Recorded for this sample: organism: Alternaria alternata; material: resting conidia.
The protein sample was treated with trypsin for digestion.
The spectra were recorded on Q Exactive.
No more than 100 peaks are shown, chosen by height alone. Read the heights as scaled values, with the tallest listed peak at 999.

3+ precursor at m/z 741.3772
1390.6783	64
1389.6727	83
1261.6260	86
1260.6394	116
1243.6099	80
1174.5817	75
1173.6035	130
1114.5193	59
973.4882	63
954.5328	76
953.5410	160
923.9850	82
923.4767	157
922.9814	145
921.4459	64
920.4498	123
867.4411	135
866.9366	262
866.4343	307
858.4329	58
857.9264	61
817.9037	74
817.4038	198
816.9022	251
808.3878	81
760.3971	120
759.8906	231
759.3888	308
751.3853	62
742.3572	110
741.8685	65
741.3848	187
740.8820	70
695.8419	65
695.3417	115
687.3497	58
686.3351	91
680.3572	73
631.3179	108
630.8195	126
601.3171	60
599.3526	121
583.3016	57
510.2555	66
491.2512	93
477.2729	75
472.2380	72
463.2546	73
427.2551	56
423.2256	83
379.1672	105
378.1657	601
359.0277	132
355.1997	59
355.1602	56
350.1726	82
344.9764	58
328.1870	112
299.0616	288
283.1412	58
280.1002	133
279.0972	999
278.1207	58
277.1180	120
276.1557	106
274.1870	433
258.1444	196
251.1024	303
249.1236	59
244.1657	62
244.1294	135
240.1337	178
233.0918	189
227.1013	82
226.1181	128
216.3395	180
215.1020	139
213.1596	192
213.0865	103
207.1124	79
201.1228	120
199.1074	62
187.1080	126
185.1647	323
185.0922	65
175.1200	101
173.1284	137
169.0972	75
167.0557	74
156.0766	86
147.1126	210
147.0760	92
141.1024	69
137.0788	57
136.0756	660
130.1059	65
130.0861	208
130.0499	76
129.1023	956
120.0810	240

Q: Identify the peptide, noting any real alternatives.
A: YDVIVDKESPRPGQQSFEK (prob. 0.99)

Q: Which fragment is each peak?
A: y1+ +K (147.1126), y2+ +E (276.1557), y3+ +F (423.2256), y4+ +S (510.2555), y8+ (920.4498), y10+ +PR (1173.6035), y11+ +S (1260.6394), y11++ (630.8195), y12+ +E (1389.6727), y12++ (695.3417), y13++ +K (759.3888), y14++ +D (816.9022), y15++ +V (866.4343), y16++ +I (922.9814), b2+ +YD (279.0972), b3+ +V (378.1657), b4+ +I (491.2512), y1-H2O+ (129.1023), y1-NH3+ (130.0861), y2-H2O+ (258.1444), y11-NH3+ (1243.6099), y12-H2O++ (686.3351), y14-NH3++ (808.3878), y15-NH3++ (857.9264), a2+ (251.1024), a3+ (350.1726), a4+ (463.2546), int SP (185.0922), int VI-CO (185.1647), int DV-CO (187.1080), int VI (213.1596), int DV (215.1020), int DK (244.1294), int FE-CO (249.1236), int FE (277.1180), int PGQ (283.1412), int DVI (328.1870), int DVIV (427.2551), int VDKE (472.2380), F immonium (120.0810), Y immonium (136.0756), y1-H2O+ iso1 (130.1059), Y immonium iso1 (137.0788), b2+ iso1 (280.1002), b3+ iso1 (379.1672), y11++ iso1 (631.3179), y12++ iso1 (695.8419), y13++ iso1 (759.8906), y13++ iso2 (760.3971), y14++ iso1 (817.4038), y14++ iso2 (817.9037), y15-NH3++ iso1 (858.4329), y15++ iso1 (866.9366), y15++ iso2 (867.4411), y8+ iso1 (921.4459), y16++ iso1 (923.4767), y16++ iso2 (923.9850), y12+ iso1 (1390.6783)

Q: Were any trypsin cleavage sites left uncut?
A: 1 skipped, after K7.

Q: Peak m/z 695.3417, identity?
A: You are looking at y12++ at m/z 695.3417, which corresponds to the last 12 residues (ESPRPGQQSFEK), charge 2+.

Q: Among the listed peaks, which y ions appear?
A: y1, y2, y3, y4, y8, y10, y11, y12, y13, y14, y15 and y16.